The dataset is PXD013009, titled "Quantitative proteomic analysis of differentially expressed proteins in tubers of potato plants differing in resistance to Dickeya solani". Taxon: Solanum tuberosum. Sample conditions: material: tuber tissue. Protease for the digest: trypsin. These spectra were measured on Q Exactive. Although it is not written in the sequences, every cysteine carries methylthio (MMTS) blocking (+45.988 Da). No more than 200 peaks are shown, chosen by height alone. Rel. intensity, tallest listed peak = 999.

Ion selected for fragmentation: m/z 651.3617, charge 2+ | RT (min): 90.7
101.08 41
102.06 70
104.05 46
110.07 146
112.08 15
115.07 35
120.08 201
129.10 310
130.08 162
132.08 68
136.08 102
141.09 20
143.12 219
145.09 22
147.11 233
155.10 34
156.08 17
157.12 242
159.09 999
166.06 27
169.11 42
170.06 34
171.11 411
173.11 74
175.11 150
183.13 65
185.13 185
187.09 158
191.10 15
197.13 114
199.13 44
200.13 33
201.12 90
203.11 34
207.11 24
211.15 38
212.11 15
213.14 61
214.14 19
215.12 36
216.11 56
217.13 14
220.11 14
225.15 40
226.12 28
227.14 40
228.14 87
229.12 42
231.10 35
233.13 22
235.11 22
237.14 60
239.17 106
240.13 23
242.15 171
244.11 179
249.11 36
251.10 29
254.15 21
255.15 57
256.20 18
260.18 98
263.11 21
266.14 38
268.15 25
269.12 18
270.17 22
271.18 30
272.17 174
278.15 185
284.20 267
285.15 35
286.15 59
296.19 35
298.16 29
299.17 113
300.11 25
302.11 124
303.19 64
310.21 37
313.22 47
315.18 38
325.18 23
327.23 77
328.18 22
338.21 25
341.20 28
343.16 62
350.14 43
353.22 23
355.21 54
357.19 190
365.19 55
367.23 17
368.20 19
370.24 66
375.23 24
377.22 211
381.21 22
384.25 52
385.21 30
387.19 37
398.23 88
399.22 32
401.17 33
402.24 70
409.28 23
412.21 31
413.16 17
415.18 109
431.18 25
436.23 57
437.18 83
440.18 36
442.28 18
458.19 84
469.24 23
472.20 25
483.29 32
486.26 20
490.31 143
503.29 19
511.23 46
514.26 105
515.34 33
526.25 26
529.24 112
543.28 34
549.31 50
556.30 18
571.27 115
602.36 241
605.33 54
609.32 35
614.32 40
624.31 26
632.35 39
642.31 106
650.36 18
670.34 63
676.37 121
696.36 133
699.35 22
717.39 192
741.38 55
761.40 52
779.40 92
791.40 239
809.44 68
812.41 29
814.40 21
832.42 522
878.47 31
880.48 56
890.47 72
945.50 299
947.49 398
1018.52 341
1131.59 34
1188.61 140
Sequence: IGIAGVDADIVMK - high, 99%
Modifications: none
Theoretical neutral mass: 1300.7061 Da
Share of listed intensity explained: 27%
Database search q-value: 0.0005
Order not fixed by the main ion series: I1-G2
Peaks accounted for: 171.11 is b2 | 947.49 is y9 | 1018.52 is y10 | 284.20 is b3 | 791.40 is y7 | 147.11 is y1 | 143.12 is a2 | 377.22 is y3 | 278.15 is y2 | 242.15 is internal-GIA | 490.31 is y4 | 676.37 is y6 | 299.17 is internal-GIAG | 415.18 is internal-DADI | 228.14 is internal-AGV | 890.47 is y8 | 343.16 is internal-AGVD | 605.33 is y5 | 104.05 is M immonium | 401.17 is internal-VDAD | 812.41 is b9 | 256.20 is a3
Probable co-eluting peptide: LGWIDDSLVQR (2+), giving 357.19 is b3 | 602.36 is y5 | 717.39 is y6 | 832.42 is y7 | 945.50 is y8